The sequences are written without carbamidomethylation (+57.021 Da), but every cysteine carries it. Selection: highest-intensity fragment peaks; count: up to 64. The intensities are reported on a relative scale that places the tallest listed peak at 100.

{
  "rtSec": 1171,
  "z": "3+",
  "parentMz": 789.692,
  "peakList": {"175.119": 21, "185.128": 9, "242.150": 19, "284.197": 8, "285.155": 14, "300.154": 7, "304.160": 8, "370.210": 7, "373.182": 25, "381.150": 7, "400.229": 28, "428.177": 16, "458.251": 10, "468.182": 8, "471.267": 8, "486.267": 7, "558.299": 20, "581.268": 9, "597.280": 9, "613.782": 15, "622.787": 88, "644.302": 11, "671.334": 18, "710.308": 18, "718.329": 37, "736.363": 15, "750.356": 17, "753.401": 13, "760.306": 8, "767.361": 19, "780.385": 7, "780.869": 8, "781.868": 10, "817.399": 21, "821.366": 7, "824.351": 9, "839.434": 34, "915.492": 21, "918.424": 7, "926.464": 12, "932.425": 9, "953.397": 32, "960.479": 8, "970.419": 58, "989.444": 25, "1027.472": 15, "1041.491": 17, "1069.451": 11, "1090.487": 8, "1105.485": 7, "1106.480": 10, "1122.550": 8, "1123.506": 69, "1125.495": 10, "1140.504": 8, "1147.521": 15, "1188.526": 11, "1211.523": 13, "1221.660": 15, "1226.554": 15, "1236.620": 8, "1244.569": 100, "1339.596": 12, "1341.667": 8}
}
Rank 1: GDHASLENEK(+42.01)PGTGDVCSAPAGR, 0.99
Modified residues: acetylation on K10; Calculated mass: 2366.0557 Da; Share of listed intensity explained: 53%; Protein: Raftlin (RFTN1, Q14699); Position in protein: 195-217; Residues the ladder does not order: G1-A4, P20-G22
What each peak is: 175.119 [y1]; 300.154 [int. EK(+42.01)]; 381.150 [b4]; 400.229 [y4]; 428.177 [int. PGTGD]; 468.182 [b5]; 471.267 [y5]; 558.299 [y6]; 581.268 [b6]; 613.782 [y13-H2O^2]; 622.787 [y13^2]; 710.308 [b7]; 718.329 [y7]; 817.399 [y8]; 824.351 [b8]; 932.425 [y9]; 953.397 [b9]; 989.444 [y10]; 1090.487 [y11]; 1105.485 [b10-H2O]; 1106.480 [b10-NH3]; 1123.506 [b10]; 1147.521 [y12]; 1226.554 [y13-H2O]; 1244.569 [y13]

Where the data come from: The specimen is from Homo sapiens. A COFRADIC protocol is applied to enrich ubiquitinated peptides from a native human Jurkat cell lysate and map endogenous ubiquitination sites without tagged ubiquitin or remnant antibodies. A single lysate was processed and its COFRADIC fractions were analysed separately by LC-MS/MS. Conditions of this sample: run type: fraction series; strain: Jurkat; material: cell lysate; extract: ubiquitinated peptides (COFRADIC enrichment); method: Q Exactive. enzyme=trypsin. The fragmentation method was HCD.